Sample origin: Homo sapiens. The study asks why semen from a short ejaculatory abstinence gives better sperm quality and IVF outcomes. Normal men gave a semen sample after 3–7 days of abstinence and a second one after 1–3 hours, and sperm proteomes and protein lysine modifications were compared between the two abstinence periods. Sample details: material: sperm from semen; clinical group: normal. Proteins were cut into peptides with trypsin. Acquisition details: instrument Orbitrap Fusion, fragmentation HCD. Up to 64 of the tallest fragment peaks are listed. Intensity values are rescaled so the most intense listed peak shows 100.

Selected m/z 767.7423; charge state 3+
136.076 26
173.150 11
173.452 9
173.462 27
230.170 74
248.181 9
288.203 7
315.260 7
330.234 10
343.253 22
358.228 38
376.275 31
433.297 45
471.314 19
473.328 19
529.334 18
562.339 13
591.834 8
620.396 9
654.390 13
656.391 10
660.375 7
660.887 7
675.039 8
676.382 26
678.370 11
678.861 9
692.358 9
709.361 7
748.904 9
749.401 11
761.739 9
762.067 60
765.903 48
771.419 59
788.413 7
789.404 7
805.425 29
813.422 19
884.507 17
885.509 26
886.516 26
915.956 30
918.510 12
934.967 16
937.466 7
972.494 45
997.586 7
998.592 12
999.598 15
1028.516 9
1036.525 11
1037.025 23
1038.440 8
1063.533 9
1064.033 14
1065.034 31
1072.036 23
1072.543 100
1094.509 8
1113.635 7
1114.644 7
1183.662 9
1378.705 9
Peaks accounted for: -
Candidate: not identified
Measured neutral mass: 2300.205 Da